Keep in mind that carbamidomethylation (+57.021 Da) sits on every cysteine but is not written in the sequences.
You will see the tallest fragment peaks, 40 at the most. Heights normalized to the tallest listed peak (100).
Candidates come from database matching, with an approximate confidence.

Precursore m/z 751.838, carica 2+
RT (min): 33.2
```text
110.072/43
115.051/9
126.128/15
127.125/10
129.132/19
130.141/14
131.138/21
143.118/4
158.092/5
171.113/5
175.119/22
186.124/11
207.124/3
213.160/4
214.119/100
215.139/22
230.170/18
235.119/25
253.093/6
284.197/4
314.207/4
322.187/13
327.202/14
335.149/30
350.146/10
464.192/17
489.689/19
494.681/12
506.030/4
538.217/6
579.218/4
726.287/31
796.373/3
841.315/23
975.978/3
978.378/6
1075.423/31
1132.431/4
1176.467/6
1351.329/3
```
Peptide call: [Carbamyl]-AVITPHDFDECR, 0.99
PTMs: carbamylation on the N-terminus; Elemental formula: C63H95N19O22S; Calculated monoisotopic mass: 1501.6620 Da; Matched intensity: 75%; Species: Homo sapiens; Measured neutral mass: 1501.661 Da
Explained peaks:
```text
110.072/43 [imm. H]
115.051/9 [b1]
126.128/15 [unassigned]
127.125/10 [unassigned]
129.132/19 [unassigned]
130.141/14 [unassigned]
131.138/21 [unassigned]
143.118/4 [unassigned]
158.092/5 [y1-NH3]
171.113/5 [unassigned]
175.119/22 [y1]
186.124/11 [a2]
207.124/3 [int. PH-CO]
213.160/4 [int. VI]
214.119/100 [b2]
215.139/22 [int. IT]
230.170/18 [unassigned]
235.119/25 [int. PH]
253.093/6 [int. HD]
284.197/4 [unassigned]
314.207/4 [int. VIT]
322.187/13 [unassigned]
327.202/14 [b3]
335.149/30 [y2]
350.146/10 [int. PHD]
464.192/17 [y3]
489.689/19 [y7++]
494.681/12 [unassigned]
506.030/4 [unassigned]
538.217/6 [y8++]
579.218/4 [y4]
726.287/31 [y5]
796.373/3 [unassigned]
841.315/23 [y6]
975.978/3 [unassigned]
978.378/6 [y7]
1075.423/31 [y8]
1132.431/4 [unassigned]
1176.467/6 [y9]
1351.329/3 [unassigned]
```

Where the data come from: The sample derives from Homo sapiens. Enzyme: trypsin. Method used for fragmentation: HCD.